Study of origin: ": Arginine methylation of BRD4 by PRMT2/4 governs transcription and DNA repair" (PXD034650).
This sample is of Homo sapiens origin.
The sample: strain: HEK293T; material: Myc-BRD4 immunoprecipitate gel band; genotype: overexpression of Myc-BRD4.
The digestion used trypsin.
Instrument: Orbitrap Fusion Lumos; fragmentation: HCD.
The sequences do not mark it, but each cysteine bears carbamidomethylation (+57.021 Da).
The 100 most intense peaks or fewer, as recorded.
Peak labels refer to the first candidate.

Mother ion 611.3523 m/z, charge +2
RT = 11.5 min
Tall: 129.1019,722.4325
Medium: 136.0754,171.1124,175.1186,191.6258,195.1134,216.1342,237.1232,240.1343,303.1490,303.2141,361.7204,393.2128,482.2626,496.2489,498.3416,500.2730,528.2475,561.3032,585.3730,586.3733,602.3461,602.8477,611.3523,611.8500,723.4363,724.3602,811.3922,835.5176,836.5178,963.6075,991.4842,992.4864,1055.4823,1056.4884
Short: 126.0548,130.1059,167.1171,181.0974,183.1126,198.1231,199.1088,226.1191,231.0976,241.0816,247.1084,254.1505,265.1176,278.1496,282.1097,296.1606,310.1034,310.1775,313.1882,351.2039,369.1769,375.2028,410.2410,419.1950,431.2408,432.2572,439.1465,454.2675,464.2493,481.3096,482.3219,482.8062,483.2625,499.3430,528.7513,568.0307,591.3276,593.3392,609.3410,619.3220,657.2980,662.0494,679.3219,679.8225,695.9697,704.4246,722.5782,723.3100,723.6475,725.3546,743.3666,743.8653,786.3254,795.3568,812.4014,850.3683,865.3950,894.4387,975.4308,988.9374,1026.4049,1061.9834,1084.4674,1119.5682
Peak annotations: y6 (722.4325), y5 (585.3730), y1 (175.1186), y7 (835.5176), y6 13C (723.4363), precursor-H2O++ (602.3461), y4 (498.3416), precursor-H2O++ 13C (602.8477), precursor++ (611.3523), b4-H2O (482.2626), b4 (500.2730), y7 13C (836.5178), y6++ (361.7204), precursor++ 13C (611.8500), b6 (724.3602), y8 (963.6075), y5 13C (586.3733), b3-H2O (369.1769), y6-H2O (704.4246), b5-H2O (619.3220), a2 (231.0976), b4-H2O 13C (483.2625), y4 13C (499.3430), b2-H2O (241.0816), y4-NH3 (481.3096)
Putative peptide: EEKIHSPIIR (confident)
Modifications: none; Elemental formula: C54H92N16O16; Monoisotopic mass: 1220.6877 Da; Protein: Bromodomain-containing protein 4 (BRD4, O60885); Neutral mass: 1220.690 Da